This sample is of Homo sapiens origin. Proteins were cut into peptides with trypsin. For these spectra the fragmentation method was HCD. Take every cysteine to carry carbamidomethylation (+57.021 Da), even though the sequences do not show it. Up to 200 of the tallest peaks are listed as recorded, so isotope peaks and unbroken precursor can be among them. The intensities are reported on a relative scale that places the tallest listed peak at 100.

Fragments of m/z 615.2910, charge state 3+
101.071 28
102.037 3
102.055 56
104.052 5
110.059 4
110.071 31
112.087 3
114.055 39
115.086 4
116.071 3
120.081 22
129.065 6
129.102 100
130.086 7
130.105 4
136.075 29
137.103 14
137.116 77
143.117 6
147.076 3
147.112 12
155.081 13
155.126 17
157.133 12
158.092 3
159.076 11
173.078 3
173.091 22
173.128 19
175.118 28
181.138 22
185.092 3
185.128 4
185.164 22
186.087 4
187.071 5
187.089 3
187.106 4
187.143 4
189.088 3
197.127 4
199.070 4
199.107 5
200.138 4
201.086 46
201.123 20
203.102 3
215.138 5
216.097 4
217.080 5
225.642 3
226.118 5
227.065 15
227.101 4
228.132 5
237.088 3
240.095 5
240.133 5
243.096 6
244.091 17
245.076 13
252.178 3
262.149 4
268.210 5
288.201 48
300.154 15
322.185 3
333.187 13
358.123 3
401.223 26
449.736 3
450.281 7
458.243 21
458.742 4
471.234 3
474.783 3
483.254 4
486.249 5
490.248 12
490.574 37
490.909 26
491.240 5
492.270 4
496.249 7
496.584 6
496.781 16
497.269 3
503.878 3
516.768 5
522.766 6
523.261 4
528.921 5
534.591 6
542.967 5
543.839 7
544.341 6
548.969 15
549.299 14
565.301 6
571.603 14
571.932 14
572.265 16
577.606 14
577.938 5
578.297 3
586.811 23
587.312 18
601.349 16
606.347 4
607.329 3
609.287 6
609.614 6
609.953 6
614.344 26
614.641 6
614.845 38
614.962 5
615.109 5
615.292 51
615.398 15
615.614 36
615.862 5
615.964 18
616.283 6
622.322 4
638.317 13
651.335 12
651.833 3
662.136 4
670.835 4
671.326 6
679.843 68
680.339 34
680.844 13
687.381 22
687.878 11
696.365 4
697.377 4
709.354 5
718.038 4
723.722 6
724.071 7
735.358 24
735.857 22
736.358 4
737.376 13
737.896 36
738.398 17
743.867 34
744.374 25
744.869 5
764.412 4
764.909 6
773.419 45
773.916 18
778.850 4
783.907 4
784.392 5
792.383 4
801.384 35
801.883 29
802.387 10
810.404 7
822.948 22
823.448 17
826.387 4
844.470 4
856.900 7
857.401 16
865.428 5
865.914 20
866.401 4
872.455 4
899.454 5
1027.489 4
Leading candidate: [Carbamyl]-AQDQGEKENPMRELR 99%
Error: -7.1 ppm; Share of listed intensity explained: 32%; Protein match: Large ribosomal subunit protein uL5 (RPL11, P62913); Protein positions: 2-16; Neutral mass: 1842.851 Da
Ion assignments: 101.07 imm(Q), 102.06 imm(E), 104.05 imm(M), 112.09 imm(R-NH3), 158.09 y1-NH3+, 175.12 y1+, 288.20 y2+, 401.22 y6++, 449.74 y7-NH3++, 458.24 y7++, 458.74 y7++ 13C, 496.25 y12+++, 496.58 y12+++ 13C, 522.77 y8++, 534.59 y13+++, 578.30 y9-NH3++, 586.81 y9++, 587.31 y9++ 13C, 609.29 precursor-H2O+++, 609.61 precursor-NH3+++, 609.95 precursor-NH3+++ 13C, 615.29 precursor+++, 651.34 y10++, 651.83 y10++ 13C, 670.84 y11-H2O++, 671.33 y11-NH3++, 679.84 y11++, 680.34 y11++ 13C, 680.84 y11++ 13C2, 735.36 y12-NH3++, 735.86 y12-NH3++ 13C, 736.36 y12-NH3++ 13C2, 743.87 y12++, 744.37 y12++ 13C, 744.87 y12++ 13C2, 778.85 b13++, 792.38 y13-H2O++, 801.38 y13++, 801.88 y13++ 13C, 802.39 y13++ 13C2, 826.39 b14-H2O++, 856.90 y14-NH3++, 865.43 y14++, 1027.49 y8-NH3+